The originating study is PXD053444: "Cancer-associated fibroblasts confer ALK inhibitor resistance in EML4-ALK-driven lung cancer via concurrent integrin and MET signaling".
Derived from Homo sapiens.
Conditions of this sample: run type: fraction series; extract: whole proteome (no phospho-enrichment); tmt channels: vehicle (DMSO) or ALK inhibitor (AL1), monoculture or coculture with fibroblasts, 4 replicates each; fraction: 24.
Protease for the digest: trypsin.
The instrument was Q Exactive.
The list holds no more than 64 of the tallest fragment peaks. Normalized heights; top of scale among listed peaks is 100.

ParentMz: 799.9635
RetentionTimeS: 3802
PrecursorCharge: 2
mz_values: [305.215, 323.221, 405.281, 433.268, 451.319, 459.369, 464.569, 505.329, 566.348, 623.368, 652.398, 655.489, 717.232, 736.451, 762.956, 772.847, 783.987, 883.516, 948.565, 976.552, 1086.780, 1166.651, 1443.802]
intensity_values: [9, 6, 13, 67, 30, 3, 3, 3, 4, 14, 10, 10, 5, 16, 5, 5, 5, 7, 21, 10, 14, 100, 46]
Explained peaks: y1 +K[TMTpro] at 451.319; y2 +D at 566.348; y3 +G at 623.368; y4 +L at 736.451; y5 +F at 883.516; y7 +PW at 1166.651; b1 +[TMTpro]-Q at 433.268; b5 at 976.552; a1 at 405.281; a5 at 948.565; cleaved tag at 305.215
What it could be: {"[TMTpro]-QPWFLGDK[TMTpro]": "almost certain, 99%"}
Mods: a TMTpro tag on the N-terminus and a TMTpro tag on K8 | Chemical formula: C64[13C]14H117N13[15N]4O18 | Calculated monoisotopic mass: 1597.9114 Da | Backbone bonds with an ion: 6 of 7 | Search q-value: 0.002 | Protein: Glutathione S-transferase Mu 2 (GSTM2, P28161) | Protein positions: 145-152 | Protein's organism: Homo sapiens